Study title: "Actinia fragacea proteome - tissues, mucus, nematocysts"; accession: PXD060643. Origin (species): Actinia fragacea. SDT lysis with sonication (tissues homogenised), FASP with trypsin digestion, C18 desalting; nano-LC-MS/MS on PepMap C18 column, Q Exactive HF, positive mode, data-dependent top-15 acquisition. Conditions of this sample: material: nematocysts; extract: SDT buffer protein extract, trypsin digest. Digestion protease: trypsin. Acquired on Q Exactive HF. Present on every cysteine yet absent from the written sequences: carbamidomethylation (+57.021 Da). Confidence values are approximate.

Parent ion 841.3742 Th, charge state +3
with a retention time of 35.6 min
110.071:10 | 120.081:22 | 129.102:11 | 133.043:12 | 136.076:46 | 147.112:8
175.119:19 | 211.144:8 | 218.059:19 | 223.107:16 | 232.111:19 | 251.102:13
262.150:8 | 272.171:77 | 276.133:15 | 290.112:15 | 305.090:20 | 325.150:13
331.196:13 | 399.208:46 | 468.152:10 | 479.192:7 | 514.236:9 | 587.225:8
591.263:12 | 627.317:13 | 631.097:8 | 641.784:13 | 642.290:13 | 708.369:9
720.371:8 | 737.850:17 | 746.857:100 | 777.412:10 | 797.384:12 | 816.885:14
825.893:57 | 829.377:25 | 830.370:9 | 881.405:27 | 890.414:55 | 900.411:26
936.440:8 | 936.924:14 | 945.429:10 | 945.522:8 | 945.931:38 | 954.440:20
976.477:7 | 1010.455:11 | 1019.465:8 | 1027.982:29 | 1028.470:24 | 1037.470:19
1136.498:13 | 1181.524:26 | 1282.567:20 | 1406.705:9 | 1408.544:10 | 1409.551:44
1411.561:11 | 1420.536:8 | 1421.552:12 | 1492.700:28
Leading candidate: YSGCFQEGTPLTGSHASDLDHSR
Estimated probability: 0.99
Modifications: only the fixed ones; Error: +3.2 ppm; Share of listed intensity explained: 71%; Observed mass: 2521.101 Da
Peaks accounted for:
746.86	y14++
825.89	y16++
890.41	y17++
136.08	immonium Y
399.21	y3
945.93	y18-NH3++
1027.98	y19++
1492.70	y14
881.41	y17-H2O++
900.41	y8
1181.52	y11
829.38	y7
120.08	immonium F
954.44	y18++
305.09	internal SGC
1282.57	y12
218.06	internal GC
175.12	y1
1037.47	y9
737.85	y14-H2O++
223.11	a2
290.11	b3-H2O
276.13	internal FQ
816.89	y16-H2O++
642.29	y12++ isotope
627.32	y5
251.10	b2
1136.50	y21++
641.78	y12++
133.04	immonium C(cam)
797.38	y15++
591.26	y11++
945.43	y18-H2O++
110.07	immonium H
468.15	b4
514.24	y4
211.14	internal PL
262.15	y2
1019.47	y9-H2O